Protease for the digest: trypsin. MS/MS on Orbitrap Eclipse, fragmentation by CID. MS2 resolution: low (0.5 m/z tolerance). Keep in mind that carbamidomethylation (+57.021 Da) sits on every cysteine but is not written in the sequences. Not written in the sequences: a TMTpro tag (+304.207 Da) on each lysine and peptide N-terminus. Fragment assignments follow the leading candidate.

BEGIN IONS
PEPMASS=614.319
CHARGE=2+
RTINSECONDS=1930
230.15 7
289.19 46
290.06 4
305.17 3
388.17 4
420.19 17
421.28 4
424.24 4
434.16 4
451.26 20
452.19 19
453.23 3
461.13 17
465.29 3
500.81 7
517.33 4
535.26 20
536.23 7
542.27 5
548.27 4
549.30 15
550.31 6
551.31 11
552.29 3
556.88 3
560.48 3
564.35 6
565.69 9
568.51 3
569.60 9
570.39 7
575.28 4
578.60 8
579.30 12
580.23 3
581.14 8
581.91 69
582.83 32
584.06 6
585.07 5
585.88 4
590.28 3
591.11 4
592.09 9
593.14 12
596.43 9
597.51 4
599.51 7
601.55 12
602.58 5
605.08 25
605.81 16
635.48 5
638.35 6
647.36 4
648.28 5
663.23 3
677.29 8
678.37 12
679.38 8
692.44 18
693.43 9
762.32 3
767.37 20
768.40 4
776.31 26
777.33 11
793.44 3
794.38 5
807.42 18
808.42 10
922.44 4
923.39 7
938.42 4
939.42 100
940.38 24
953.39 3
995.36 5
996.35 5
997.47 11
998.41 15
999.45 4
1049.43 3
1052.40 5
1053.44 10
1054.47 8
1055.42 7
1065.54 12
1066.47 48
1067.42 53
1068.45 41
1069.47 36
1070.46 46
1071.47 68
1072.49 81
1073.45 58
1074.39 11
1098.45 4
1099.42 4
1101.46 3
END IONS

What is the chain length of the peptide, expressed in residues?
It contains 9 residues.

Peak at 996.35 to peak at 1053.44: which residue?
A residue mass of 57.02, that of glycine (G), matches the observed gap of 57.09.

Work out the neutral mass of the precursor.
With 1.00728 as the proton mass, (m/z − 1.00728) × 2 = 1226.623 Da.

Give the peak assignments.
289.19: y3+
461.13: y5+
590.28: y6+
677.29: y7+
776.31: y8+
452.19: b1+
551.31: b2+
638.35: b3+
767.37: b4+
939.42: b6+
996.35: b7+
1053.44: b8+
424.24: a1+
605.08: precursor-H2O++
453.23: b1+ isotope
552.29: b2+ isotope
768.40: b4+ isotope
777.33: y8+ isotope
940.38: b6+ isotope
1054.47: b8+ isotope

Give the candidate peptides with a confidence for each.
* FVSEGDGGR [near certain]

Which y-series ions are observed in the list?
y3, y5, y6, y7 and y8.

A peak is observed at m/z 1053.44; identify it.
m/z 1053.44 is identified as b8+, representing the first 8 residues (FVSEGDGG), charge 1+.

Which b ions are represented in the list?
b1, b2, b3, b4, b6, b7 and b8.